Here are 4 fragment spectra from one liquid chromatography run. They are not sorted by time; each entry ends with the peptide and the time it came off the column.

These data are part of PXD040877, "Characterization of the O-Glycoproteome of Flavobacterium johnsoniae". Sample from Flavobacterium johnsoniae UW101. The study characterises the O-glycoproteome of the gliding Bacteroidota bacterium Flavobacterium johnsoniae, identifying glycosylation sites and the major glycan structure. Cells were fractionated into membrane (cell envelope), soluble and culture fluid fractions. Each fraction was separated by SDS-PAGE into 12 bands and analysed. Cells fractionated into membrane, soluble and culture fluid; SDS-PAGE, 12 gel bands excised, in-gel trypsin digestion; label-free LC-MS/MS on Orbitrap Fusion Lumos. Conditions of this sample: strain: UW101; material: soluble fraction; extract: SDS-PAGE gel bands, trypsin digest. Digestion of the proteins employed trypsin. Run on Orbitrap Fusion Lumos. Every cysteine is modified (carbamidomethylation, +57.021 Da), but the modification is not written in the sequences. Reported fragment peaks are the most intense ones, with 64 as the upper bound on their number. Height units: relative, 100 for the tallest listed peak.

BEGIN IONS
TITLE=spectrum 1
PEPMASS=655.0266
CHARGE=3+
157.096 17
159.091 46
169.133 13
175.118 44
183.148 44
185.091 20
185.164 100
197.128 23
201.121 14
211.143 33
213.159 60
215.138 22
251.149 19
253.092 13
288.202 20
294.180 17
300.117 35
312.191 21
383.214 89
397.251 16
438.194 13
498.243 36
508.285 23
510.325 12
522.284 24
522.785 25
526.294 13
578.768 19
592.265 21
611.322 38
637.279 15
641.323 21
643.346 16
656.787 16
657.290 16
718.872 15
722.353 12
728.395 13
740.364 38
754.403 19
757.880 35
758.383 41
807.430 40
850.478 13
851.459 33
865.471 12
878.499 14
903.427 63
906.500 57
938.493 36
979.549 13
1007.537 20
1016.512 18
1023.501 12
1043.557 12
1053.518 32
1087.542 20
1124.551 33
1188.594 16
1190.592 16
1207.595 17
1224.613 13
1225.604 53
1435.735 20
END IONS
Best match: IVLTTPLTADSPIN[Deamidated]EHLK (99%)
Fragment matches:
- 397.25: y3+ +HLK
- 526.29: y4+ +E
- 641.32: y5+ +N[Deamidated]
- 754.40: y6+ +I
- 851.46: y7+ +P
- 938.49: y8+ +S
- 1053.52: y9+ +D
- 1124.55: y10+ +A
- 1225.60: y11+ +T
- 1435.74: y13+ +PL
- 213.16: b2+ +IV
- 508.29: y4-H2O+
- 1207.60: y11-H2O+
- 510.33: b5-H2O+
- 185.16: a2+
- 294.18: internal TPL-H2O
- 300.12: internal DSP
- 312.19: internal TPL
- 592.27: internal PIN[Deamidated]EH
Recorded at 36.5 min

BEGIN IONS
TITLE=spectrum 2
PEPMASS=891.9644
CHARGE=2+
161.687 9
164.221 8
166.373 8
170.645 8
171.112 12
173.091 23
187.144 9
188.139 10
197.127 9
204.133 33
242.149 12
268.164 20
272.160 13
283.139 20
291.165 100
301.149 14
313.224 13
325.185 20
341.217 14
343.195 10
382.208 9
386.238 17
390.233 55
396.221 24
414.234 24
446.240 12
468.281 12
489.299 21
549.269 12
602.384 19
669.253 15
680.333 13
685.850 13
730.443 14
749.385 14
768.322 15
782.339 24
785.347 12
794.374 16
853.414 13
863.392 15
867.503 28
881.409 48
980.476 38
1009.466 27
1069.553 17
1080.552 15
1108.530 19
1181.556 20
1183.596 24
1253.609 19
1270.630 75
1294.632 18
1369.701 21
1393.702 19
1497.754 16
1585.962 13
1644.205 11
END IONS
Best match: ATIGAVSNSDHQLVVSGK (99%)
Fragment matches:
- 204.13: y2+ +GK
- 291.17: y3+ +S
- 390.23: y4+ +V
- 489.30: y5+ +V
- 602.38: y6+ +L
- 730.44: y7+ +Q
- 867.50: y8+ +H
- 1069.55: y10+ +SD
- 1183.60: y11+ +N
- 1270.63: y12+ +S
- 1369.70: y13+ +V
- 1497.75: y15+ +GA
- 749.39: y15++
- 173.09: b2+ +AT
- 343.20: b4+ +IG
- 414.23: b5+ +A
- 1181.56: b12+
- 1294.63: b13+ +L
- 1393.70: b14+ +V
- 1253.61: y12-NH3+
- 268.16: b3-H2O+
- 325.19: b4-H2O+
- 396.22: b5-H2O+
- 386.24: a5+
- 171.11: internal IG
- 242.15: internal QL
- 272.16: internal TIG
- 283.14: internal VSN-H2O
- 301.15: internal VSN
- 341.22: internal QLV
Recorded at 26.2 min

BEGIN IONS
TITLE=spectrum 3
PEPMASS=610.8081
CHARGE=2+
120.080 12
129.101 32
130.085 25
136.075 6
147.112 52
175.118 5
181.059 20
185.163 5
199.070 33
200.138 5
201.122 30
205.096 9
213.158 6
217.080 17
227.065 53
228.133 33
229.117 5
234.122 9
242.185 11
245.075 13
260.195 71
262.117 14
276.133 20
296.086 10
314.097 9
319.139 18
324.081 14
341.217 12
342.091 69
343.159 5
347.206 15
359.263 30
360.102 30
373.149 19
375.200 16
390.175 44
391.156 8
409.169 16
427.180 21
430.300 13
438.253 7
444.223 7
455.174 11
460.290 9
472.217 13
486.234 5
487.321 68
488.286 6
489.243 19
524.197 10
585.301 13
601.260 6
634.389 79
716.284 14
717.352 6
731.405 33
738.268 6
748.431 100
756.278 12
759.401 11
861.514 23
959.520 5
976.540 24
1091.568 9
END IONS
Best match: EDDLNFGAVLK (99%)
Fragment matches:
- 147.11: y1+ +K
- 260.20: y2+ +L
- 359.26: y3+ +V
- 430.30: y4+ +A
- 487.32: y5+ +G
- 634.39: y6+ +F
- 748.43: y7+ +N
- 861.51: y8+ +L
- 976.54: y9+ +D
- 1091.57: y10+ +D
- 245.08: b2+ +ED
- 360.10: b3+ +D
- 129.10: y1-H2O+
- 130.09: y1-NH3+
- 242.19: y2-H2O+
- 731.41: y7-NH3+
- 959.52: y9-NH3+
- 227.07: b2-H2O+
- 342.09: b3-H2O+
- 455.17: b4-H2O+
- 716.28: b6-H2O+
- 217.08: a2+
- 185.16: internal VL-CO
- 200.14: internal LN-CO
- 201.12: internal DL-CO
- 205.10: internal FG
- 213.16: internal VL
- 228.13: internal LN
- 229.12: internal DL
- 234.12: internal NF-CO
- 262.12: internal NF
- 276.13: internal FGA
- 319.14: internal NFG
- 341.22: internal GAVL
- 343.16: internal DLN
- 375.20: internal LNF
- 390.18: internal NFGA
- 120.08: immonium F
Recorded at 38.1 min

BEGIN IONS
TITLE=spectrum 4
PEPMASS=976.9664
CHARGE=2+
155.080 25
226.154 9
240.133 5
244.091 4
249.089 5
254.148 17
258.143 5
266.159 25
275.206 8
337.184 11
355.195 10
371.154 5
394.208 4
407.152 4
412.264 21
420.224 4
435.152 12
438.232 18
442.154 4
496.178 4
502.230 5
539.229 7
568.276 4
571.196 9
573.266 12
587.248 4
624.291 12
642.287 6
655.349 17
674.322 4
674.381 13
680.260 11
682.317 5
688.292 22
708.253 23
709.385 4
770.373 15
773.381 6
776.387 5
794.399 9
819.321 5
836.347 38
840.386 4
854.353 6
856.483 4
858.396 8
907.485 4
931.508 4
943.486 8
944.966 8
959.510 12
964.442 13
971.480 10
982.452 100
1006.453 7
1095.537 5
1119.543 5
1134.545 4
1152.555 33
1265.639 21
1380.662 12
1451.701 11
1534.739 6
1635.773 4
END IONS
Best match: PGVTM[Oxidation]ADLGIPDDNEHKK (99%)
Fragment matches:
- 275.21: y2+ +KK
- 412.26: y3+ +H
- 655.35: y5+ +NE
- 770.37: y6+ +D
- 982.45: y8+ +PD
- 1095.54: y9+ +I
- 1152.56: y10+ +G
- 1265.64: y11+ +L
- 1380.66: y12+ +D
- 1451.70: y13+ +A
- 155.08: b2+ +PG
- 254.15: b3+ +V
- 355.20: b4+ +T
- 502.23: b5+ +M[Oxidation]
- 573.27: b6+ +A
- 688.29: b7+ +D
- 858.40: b9+ +LG
- 971.48: b10+ +I
- 964.44: y8-H2O+
- 1134.55: y10-H2O+
- 682.32: y12-NH3++
- 1534.74: y14-CH4SO+
- 337.18: b4-H2O+
- 438.23: b5-CH4SO+
- 624.29: b7-CH4SO+
- 794.40: b9-CH4SO+
- 840.39: b9-H2O+
- 907.49: b10-CH4SO+
- 226.15: a3+
- 943.49: a10+
- 944.97: p-CH4SO++
- 240.13: internal GVT-H2O
- 244.09: internal NE
- 249.09: internal TM[Oxidation]
- 258.14: internal GVT
- 266.16: internal HK
- 435.15: internal TM[Oxidation]AD
- 442.15: internal PDDN
- 496.18: internal DNEH
- 571.20: internal PDDNE
- 708.25: internal PDDNEH
Recorded at 25.6 min